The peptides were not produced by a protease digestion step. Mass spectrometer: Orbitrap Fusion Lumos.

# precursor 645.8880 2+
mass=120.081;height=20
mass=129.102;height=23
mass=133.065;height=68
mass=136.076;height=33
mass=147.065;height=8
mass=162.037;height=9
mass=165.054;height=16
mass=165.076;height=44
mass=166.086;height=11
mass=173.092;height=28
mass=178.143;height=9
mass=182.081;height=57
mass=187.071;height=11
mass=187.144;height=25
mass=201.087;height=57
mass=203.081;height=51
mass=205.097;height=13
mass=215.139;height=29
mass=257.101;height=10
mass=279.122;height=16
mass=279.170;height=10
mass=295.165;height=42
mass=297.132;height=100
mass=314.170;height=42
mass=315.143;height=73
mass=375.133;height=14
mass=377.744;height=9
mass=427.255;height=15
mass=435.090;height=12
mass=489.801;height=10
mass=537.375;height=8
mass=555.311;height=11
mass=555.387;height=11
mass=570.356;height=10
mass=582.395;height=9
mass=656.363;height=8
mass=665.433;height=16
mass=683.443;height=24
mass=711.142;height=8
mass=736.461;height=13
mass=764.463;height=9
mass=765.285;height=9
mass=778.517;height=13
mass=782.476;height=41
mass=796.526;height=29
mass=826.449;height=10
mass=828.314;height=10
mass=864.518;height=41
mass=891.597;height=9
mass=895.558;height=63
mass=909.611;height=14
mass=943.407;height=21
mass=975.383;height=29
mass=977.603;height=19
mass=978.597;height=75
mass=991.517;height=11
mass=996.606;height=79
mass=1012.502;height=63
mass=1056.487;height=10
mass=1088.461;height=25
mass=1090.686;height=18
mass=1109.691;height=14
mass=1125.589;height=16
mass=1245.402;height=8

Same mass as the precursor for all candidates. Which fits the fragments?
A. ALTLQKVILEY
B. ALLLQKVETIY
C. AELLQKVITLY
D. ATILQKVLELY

C, peptide AELLQKVITLY. Matched b and y ions stand at 4 for A, 5 for B, 14 for C and 7 for D.

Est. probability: 0.99
Peaks accounted for: {"136.076": "immonium Y", "173.092": "a2+", "182.081": "y1+", "187.144": "internal IT-CO", "201.087": "b2+", "215.139": "internal IT", "295.165": "y2+", "314.170": "b3+", "427.255": "b4+", "489.801": "b9-H2O++", "555.311": "b5+", "736.461": "y6+", "764.463": "b7-H2O+", "782.476": "b7+", "864.518": "y7+", "895.558": "b8+", "977.603": "y8+", "978.597": "b9-H2O+", "996.606": "b9+", "1090.686": "y9+", "1109.691": "b10+"}